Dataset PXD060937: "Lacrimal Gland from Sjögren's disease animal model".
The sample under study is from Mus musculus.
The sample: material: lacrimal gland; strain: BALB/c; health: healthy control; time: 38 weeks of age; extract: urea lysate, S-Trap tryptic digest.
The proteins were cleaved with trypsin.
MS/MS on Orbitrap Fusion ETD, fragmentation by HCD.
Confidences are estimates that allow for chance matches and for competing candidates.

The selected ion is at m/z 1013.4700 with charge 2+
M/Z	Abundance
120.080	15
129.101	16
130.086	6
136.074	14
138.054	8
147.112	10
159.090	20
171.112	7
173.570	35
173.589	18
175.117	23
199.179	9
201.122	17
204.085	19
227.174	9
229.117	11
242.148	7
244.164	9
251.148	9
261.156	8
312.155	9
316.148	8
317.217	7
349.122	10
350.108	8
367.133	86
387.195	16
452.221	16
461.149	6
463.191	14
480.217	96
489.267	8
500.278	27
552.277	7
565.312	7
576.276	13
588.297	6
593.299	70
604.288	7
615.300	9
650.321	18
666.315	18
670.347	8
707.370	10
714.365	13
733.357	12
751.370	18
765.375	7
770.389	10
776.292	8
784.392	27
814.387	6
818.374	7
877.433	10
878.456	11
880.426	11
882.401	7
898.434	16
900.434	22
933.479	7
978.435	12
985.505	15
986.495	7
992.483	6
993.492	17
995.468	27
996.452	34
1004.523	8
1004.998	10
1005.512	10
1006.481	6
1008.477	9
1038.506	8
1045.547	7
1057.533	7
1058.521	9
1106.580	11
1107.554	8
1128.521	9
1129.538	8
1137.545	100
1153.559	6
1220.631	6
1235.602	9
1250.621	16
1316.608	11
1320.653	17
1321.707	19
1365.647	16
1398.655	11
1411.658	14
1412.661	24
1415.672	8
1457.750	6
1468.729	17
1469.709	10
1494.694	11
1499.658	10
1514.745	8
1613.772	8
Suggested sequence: SDLSEEDLPYYVDLPDR (confidence 0.99)
Matched intensity: 18%; Bonds covered: 11 of 16; Protein match: Protein DOP1B (Dop1b, Q3UHQ6); Residues: 1080-1096; Observed mass: 2024.925 Da; Residues whose order the peaks leave open: S1-L3, S4-E5, P9-Y10, P15-D16
Ion assignments: imm(Y) 136.07 | y1 175.12 | b3 316.15 | y3 387.20 | y4 500.28 | y5 615.30 | y6 714.37 | b7 776.29 | y7 877.43 | y9 1137.55 | y10 1250.62 | y11 1365.65 | y12 1494.69